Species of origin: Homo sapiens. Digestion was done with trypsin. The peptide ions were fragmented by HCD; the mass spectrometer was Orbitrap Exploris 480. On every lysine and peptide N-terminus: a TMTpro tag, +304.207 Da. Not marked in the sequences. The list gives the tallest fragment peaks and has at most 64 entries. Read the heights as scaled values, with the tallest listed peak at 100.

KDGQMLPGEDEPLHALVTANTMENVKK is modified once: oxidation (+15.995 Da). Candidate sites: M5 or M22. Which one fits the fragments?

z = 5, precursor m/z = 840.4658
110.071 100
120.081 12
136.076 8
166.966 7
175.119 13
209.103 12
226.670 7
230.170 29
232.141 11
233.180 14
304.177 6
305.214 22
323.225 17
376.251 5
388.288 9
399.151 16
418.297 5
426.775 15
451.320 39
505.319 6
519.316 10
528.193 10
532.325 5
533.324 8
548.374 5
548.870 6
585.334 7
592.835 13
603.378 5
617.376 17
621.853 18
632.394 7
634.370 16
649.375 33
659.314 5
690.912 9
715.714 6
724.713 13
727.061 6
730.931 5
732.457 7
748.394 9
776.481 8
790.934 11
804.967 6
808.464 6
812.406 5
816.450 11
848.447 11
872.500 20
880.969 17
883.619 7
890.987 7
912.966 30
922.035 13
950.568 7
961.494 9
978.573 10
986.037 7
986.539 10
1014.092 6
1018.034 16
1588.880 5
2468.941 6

The location is M5: KDGQM[+15.9949]LPGEDEPLHALVTANTMENVKK. It is M5, and not M22, that fits b6++ at 649.375, y10++ at 872.500 and b11++ at 912.966.

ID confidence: 99%
Assigned peaks: imm H (110.07), y1+ (451.32), b6++ (649.38), b11++ (912.97), tag ion (305.21), y10++ (872.50), int PGED (399.15), b13++ (1018.03), b2++ (426.78), b14+++ (724.71), y11++ (922.04), b5++ (592.84), int HA (209.10), b10++ (848.45), b9++ (790.93), y12++ (978.57), int PGEDE (528.19), b4++ (519.32), b12++ (961.49), b15+++ (748.39), y2+ (883.62), y4++ (548.87), y13++ (1014.09), int PLHAL (532.33)